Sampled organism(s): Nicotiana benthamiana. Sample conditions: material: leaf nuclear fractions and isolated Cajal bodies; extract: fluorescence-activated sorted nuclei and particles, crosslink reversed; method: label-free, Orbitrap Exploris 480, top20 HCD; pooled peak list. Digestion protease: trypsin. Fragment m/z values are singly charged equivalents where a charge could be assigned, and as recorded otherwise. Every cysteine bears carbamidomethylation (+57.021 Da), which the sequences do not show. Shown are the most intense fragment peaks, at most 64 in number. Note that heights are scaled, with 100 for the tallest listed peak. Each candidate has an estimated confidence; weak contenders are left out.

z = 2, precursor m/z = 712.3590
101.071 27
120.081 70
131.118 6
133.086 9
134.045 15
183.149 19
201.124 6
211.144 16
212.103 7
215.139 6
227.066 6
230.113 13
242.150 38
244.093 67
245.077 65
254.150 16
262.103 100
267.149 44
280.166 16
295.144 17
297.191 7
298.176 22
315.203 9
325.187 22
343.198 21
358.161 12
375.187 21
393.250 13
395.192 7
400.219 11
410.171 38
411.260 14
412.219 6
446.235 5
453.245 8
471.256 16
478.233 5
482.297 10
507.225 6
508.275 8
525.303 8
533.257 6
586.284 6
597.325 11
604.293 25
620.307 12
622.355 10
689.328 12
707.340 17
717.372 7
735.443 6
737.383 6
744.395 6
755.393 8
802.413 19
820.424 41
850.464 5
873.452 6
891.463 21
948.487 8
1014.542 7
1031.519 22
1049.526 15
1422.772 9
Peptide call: FFDPLSLAGTLQD
Confidence: very high, 99%
Competing matches: none in contention
Mods: none
Formula: C66H98N14O21
Calculated monoisotopic mass: 1422.7031 Da
Error: +0.2 ppm
Intensity explained: 83%
Cleavages seen: 11 of 12
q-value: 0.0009
Order not shown by the fragments: none
Annotated peaks:
y2+ 262.103
imm(F) 120.081
y2-H2O+ 244.093
y2-NH3+ 245.077
a2+ 267.149
b7+ 820.424
b3+ 410.171
internal-LQ 242.150
imm(Q) 101.071
y6+ 604.293
internal-TLQ-H2O 325.187
internal-PLS 298.176
b10-H2O+ 1031.519
y3+ 375.187
internal-TLQ 343.198
b8+ 891.463
internal-PL-CO 183.149
b7-H2O+ 802.413
b2+ 295.144
b6+ 707.340
internal-PL 211.144
internal-PLS-H2O 280.166
b10+ 1049.526
y1+ 134.045
internal-PLSL 411.260
internal-AGT 230.113
b6-H2O+ 689.328
y3-NH3+ 358.161
b5+ 620.307
internal-GTLQ 400.219
internal-PLSLA 482.297
b9+ 948.487
internal-AGT-H2O 212.103
y10+ 1014.542
y7+ 717.372
b8-H2O+ 873.452
b4+ 507.225
y5+ 533.257
internal-TL 215.139
internal-LS 201.124
y6-H2O+ 586.284